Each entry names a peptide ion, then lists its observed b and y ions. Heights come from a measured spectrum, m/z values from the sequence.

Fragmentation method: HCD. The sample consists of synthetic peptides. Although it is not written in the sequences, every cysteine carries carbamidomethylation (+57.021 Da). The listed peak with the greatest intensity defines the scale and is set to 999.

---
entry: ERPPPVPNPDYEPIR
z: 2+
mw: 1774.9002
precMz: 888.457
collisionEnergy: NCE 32
masses: [175.119,286.151,383.204,385.256,445.224,480.257,514.298,550.772,577.309,631.812,676.378,677.362,696.333,697.359,745.886,823.936,887.473,889.441,1099.553,1100.537,1199.605,1262.616,1296.658,1391.659,1393.711,1490.764,1601.796]
heights: [95,237,4,140,4,2,7,7,2,3,30,273,3,63,113,95,18,999,147,137,4,9,27,52,26,143,11]
assignment: ["y1","b2","b3","y3","y7 2+","b4","y4","y9 2+","b5","b11 2+","b6","y5","b12 2+","y12 2+","y13 2+","y14 2+","b8","y7","b10","y9","y10","b11","y11","b12","y12","y13","b14"]

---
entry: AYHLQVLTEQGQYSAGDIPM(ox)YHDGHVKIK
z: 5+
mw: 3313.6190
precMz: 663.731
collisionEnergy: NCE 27
masses: [147.113,243.129,260.197,307.158,356.692,372.167,388.292,413.235,447.564,463.758,467.267,485.251,485.259,528.280,548.799,566.287,592.309,595.298,613.309,620.820,622.316,649.652,670.843,684.849,711.346,712.378,727.385,766.381,784.898,813.409,825.462,845.415,848.927,892.443,926.509,973.975,1055.552,1066.515,1096.590,1340.678]
heights: [79,22,59,29,59,66,47,71,153,72,20,118,118,72,72,59,97,60,262,91,63,57,999,60,39,451,237,128,84,482,225,38,386,283,90,95,57,40,54,43]
assignment: ["y1","b4 2+","y2","b5 2+","b6 2+","b3","y3","b7 2+","y11 3+","b8 2+","y8 2+","b4","y12 3+","b9 2+","y9 2+","y15 3+","b10 2+","y16 3+","b5","b11 2+","y10 2+","y17 3+","y11 2+","b12 2+","y19 3+","b6","y12 2+","b13 2+","y13 2+","y14 2+","b7","b15 2+","y15 2+","y16 2+","b8","y17 2+","b9","y19 2+","y9","y11"]

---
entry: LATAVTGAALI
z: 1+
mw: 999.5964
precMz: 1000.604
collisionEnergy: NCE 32
masses: [185.128,245.186,286.176,316.223,357.213,456.282,545.329,557.329,614.351,685.388,756.425,869.509,887.520]
heights: [430,180,779,86,999,601,122,217,403,936,656,125,101]
assignment: ["b2","y2","b3","y3","b4","b5","y6","b6","b7","b8","b9","b10","y10"]

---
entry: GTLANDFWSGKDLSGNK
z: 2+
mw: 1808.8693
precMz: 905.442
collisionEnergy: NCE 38
masses: [147.113,159.076,261.156,272.160,318.177,343.198,405.209,518.293,633.320,818.437,905.469,1091.548,1238.616,1467.686]
heights: [322,153,204,171,192,148,584,396,292,290,999,333,130,130]
assignment: ["y1","b2","y2","b3","y3","b4","y4","y5","y6","y8","y9","y10","y11","y13"]

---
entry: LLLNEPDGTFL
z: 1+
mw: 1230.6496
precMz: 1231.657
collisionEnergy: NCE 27
masses: [227.175,279.170,340.259,454.302,552.266,583.345,649.319,680.398,778.362,795.425,852.446,892.405,953.494,1005.489,1100.562,1118.573]
heights: [38,8,12,27,5,116,999,11,84,30,28,58,105,57,52,5]
assignment: ["b2","y2","b3","b4","y5","b5","y6","b6","y7","b7","b8","y8","b9","y9","b10","y10"]